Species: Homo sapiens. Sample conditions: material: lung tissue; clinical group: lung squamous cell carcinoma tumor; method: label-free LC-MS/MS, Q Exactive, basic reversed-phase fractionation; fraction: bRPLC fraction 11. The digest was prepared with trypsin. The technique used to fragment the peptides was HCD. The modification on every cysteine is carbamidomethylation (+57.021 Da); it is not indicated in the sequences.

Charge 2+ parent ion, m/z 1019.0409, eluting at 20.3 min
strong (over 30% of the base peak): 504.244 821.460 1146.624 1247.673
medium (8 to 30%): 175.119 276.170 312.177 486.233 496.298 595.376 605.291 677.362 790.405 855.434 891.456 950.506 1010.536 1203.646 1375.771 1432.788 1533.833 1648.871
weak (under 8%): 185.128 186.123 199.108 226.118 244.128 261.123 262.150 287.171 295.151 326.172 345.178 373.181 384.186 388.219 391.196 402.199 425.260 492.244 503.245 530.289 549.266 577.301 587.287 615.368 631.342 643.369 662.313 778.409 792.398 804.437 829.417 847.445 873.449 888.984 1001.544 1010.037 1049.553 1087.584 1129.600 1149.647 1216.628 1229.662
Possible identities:
1) [+42.0106]-AFKDTGKTPVEPEVAIHR [0.99]
Mass error: -0.9 ppm | Explained intensity: 81% | Backbone bonds with an ion: 13 of 17 | Protein match: Small ribosomal subunit protein uS10 (RPS20, P60866) | Position in protein: 2-19 | Taxon: Homo sapiens | Measured neutral mass: 2036.067 Da
Labelled peaks:
- y(1) +R, 175.119
- y(2) +H, 312.177
- y(3) +I, 425.260
- y(4) +A, 496.298
- y(7) +PEV, 821.460
- y(8) +E, 950.506
- y(10) +PV, 1146.624
- y(11) +T, 1247.673
- y(12) +K, 1375.771
- y(13) +G, 1432.788
- y(14) +T, 1533.833
- y(15) +D, 1648.871
- y(16)++ +K, 888.984
- b(2) +[+42.0106]-AF, 261.123
- b(4) +KD, 504.244
- b(5) +T, 605.291
- b(6) +G, 662.313
- b(7) +K, 790.405
- b(8) +T, 891.456
- b(10) +PV, 1087.584
- b(11) +E, 1216.628
- y(2)-NH3, 295.151
- y(7)-NH3, 804.437
- y(10)-NH3, 1129.600
- y(11)-H2O, 1229.662
- b(4)-H2O, 486.233
- b(5)-H2O, 587.287
- b(8)-H2O, 873.449
- a(5), 577.301
- prec-H2O++, 1010.037
- prec-NH3++, 1010.536
- internal AI, 185.128
- internal GK, 186.123
- internal TP, 199.108
- internal KD, 244.128
- internal FK, 276.170
- internal TGK, 287.171
- internal PVE, 326.172
- internal KDT, 345.178
- internal TGKT, 388.219
- internal FKD, 391.196
- internal KDTG, 402.199
- internal FKDT, 492.244